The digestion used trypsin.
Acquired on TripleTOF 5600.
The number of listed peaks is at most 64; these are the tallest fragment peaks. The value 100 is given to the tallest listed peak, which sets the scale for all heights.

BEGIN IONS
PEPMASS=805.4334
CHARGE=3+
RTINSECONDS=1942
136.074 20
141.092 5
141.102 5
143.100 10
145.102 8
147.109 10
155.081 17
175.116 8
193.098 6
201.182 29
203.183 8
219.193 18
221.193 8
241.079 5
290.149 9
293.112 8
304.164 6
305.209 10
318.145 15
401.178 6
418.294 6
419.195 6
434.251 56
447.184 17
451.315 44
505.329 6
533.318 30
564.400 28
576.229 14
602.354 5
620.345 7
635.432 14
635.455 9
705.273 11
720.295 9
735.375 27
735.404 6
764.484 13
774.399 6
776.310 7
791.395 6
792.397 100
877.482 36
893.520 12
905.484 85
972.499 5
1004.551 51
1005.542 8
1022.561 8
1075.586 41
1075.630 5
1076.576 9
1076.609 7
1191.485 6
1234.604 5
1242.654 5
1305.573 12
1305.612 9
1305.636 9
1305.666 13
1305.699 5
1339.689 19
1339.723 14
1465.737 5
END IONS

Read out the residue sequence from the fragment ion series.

The precursor sits at m/z 805.4334 with charge 3+, so the neutral mass is 2413.278 Da.

With water plus a proton (19.018) as the starting point, the y ladder from the C-terminus reads:
y1 451.315: +432.297 = K(+304.21)
y2 564.400: +113.085 = L/I
y3 635.432: +71.032 = A
y4 764.484: +129.052 = E
y5 893.520: +129.036 = E
y6 1022.561: +129.041 = E
y8 1242.654: +220.093 = a mass that would fit G + Y
y9 1339.689: +97.035 = P
From the last y ion to the whole peptide (MH+): 1074.60 = unidentified residues

Reading the b ions from the N-terminus, with a proton (1.007) as the start:
b1 434.251: +433.244 = E with the terminal +304.21
b2 533.318: +99.067 = V
b3 620.345: +87.027 = S
b4 735.375: +115.030 = D
b5 792.397: +57.022 = G
b6 905.484: +113.087 = L/I
b7 1004.551: +99.067 = V
b8 1075.586: +71.035 = A

Combined: [+304.2054]-EVSDGLVAP[220.093 Da]EEEALK[+304.2054]. These steps give only the mass of each gap. Read L as L or I.

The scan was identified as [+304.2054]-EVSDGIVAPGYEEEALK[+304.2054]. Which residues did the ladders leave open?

GY weighs 220.085, for the gap of 220.093.
Whole peptide: calculated 2413.284 Da, measured 2413.278.

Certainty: 99%
Fragment matches: b5 792.397 | b6 905.484 | b1 434.251 | b7 1004.551 | y1 451.315 | b8 1075.586 | a6 877.482 | b2 533.318 | y2 564.400 | b4 735.375 | Y immonium 136.074 | y9 1339.689 | int. PG 155.081 | int. PGYE 447.184 | int. PGY 318.145 | y3 635.432 | int. PGYEE 576.229 | y4 764.484 | y5 893.520 | tag ion 305.209 | y6-NH3 1005.542 | y6 1022.561 | int. YE 293.112 | b3 620.345 | b5-H2O 774.399 | a2 505.329 | y8 1242.654